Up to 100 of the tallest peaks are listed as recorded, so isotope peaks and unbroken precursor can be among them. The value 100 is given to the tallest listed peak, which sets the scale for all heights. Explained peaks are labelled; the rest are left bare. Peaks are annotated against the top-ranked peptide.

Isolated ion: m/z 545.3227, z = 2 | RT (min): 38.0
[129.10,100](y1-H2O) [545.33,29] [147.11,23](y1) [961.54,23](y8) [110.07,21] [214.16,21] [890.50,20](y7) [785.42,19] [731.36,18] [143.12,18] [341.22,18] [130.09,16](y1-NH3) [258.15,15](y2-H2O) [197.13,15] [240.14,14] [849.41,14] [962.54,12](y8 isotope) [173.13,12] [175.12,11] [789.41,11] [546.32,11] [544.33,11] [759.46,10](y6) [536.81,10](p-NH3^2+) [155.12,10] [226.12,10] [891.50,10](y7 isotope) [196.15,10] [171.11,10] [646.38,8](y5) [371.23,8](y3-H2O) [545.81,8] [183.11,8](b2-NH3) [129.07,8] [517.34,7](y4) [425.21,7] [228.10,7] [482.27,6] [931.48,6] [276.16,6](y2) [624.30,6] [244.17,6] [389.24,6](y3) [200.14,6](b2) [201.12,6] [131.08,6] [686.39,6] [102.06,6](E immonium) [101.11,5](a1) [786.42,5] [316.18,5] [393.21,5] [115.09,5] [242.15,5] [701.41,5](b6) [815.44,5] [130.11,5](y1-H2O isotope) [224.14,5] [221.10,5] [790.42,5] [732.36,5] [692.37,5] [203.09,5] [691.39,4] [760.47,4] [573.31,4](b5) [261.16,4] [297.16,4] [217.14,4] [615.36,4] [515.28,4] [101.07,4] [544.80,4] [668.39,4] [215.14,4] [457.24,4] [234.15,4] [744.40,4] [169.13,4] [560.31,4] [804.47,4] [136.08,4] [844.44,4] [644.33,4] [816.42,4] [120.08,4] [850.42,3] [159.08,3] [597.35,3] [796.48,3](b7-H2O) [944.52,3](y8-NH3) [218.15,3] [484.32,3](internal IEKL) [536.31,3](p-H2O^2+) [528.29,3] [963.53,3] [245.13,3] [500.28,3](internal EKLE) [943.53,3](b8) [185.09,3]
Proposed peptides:
  KAMIEKLEK [99%]
Modifications: none | Monoisotopic mass: 1088.6264 Da | Precursor error: +4.1 ppm | Matched intensity: 39% | Taxon: Homo sapiens | Stretches of unproven order: none

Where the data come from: The material is from Homo sapiens. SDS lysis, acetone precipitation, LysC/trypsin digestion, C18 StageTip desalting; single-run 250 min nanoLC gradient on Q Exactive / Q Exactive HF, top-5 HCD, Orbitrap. The proteins underwent trypsin digestion. Method used for fragmentation: HCD.